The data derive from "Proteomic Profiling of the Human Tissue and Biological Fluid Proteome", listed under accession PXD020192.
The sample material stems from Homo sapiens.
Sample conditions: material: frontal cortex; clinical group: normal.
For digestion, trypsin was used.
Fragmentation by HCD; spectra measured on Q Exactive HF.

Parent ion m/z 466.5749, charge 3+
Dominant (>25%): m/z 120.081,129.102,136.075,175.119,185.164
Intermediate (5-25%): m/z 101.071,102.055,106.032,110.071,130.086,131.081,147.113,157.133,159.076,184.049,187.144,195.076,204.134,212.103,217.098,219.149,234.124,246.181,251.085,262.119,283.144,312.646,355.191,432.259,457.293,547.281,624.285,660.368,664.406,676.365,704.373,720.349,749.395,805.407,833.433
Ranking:
1. NFANDATFEIKK	fairly confident, 90%
Monoisotopic mass: 1396.6987 Da; Share of listed intensity explained: 33%; Bonds covered: 3 of 11; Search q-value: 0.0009; Source protein: Pyruvate dehydrogenase E1 component subunit alpha, somatic form, mitochondrial (PDHA1, P08559); Taxon: Homo sapiens; Neutral mass: 1396.703 Da; Order taken from the database: N1-F2, A3-T7, F8-K11
Peak labels: 102.055 [imm. E]; 120.081 [imm. F]; 129.102 [y1-H2O]; 130.086 [y1-NH3]; 147.113 [y1]; 234.124 [a2]; 262.119 [b2]; 664.406 [y5]